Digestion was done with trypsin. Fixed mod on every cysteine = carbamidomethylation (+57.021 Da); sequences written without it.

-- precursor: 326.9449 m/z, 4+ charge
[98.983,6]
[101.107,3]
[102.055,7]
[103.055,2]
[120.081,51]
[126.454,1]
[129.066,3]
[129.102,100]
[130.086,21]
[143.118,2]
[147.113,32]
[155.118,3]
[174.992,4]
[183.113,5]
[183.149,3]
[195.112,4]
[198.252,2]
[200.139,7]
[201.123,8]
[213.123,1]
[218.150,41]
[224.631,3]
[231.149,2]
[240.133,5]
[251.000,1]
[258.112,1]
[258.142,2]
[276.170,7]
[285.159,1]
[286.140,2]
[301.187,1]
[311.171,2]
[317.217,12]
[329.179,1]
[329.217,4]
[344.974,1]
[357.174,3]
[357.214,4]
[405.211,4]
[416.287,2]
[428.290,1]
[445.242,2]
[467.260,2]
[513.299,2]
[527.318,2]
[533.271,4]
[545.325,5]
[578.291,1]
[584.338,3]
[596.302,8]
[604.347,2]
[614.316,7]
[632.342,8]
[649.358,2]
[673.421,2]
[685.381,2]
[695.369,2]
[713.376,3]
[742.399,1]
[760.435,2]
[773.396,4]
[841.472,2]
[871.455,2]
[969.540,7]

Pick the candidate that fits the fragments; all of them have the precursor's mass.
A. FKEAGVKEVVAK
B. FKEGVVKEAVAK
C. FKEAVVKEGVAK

A.

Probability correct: 99%
Ions assigned:
  147.113 y1
  218.150 y2
  317.217 y3
  416.287 y4
  545.325 y5
  673.421 y6
  276.170 b2
  405.211 b3
  533.271 b5
  632.342 b6
  760.435 b7
  445.242 b8 2+
  129.102 y1-H2O
  130.086 y1-NH3
  200.139 y2-H2O
  201.123 y2-NH3
  527.318 y5-H2O
  604.347 a6
  129.066 internal-AG
  240.133 internal-KE-H2O
  258.142 internal-KE
  311.171 internal-KEA-H2O
  329.179 internal-KEA
  357.174 internal-EAGV
  357.214 internal-VKE
  101.107 imm. K
  102.055 imm. E
  120.081 imm. F